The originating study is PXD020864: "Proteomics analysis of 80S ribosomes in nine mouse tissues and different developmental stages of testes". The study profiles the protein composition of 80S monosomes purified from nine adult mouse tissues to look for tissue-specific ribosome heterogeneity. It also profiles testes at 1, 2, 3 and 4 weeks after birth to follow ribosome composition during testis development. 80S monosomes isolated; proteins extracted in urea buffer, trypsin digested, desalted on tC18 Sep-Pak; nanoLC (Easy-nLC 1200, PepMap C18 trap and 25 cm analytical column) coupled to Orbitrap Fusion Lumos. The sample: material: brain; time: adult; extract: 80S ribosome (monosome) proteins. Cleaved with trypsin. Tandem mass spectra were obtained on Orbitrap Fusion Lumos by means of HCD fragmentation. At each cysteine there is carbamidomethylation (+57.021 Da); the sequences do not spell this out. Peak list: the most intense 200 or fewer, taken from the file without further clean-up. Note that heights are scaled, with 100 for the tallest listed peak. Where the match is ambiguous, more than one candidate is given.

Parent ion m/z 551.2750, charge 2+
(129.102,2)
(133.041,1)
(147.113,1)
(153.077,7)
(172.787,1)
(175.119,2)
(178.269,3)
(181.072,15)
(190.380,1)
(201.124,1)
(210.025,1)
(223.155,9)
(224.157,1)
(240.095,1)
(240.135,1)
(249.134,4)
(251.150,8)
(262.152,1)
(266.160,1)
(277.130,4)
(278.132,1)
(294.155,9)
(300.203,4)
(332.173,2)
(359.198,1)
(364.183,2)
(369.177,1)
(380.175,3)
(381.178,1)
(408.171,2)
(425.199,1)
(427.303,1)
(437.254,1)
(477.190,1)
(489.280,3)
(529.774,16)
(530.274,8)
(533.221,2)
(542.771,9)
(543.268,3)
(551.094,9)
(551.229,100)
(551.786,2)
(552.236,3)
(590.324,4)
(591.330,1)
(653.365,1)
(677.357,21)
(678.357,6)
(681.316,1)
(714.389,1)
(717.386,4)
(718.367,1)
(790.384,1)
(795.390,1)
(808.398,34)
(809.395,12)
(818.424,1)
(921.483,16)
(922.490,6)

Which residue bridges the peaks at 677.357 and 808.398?
Spacing 131.041 -> methionine (M), residue mass 131.040.

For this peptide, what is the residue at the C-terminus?
Arginine (R)

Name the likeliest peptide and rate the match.
[Carbamyl]-HIMSTTNVR (prob. 85%)

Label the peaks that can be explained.
a1 153.077
y1 175.119
b1 181.072
a2 266.160
b2 294.155
b3 425.199
y4 489.280
y5 590.324
y5 iso1 591.330
y6 677.357
y6 iso1 678.357
y7-H2O 790.384
y7 808.398
y7 iso1 809.395
y8 921.483
y8 iso1 922.490

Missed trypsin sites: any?
Count: 0.

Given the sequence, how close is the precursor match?
Calculated m/z 551.2771 implies an error of -3.8 ppm.

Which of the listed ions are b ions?
b1, b2 and b3.

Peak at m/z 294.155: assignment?
Assignment for m/z 294.155: b2, i.e. the first 2 residues (HI), charge 1+.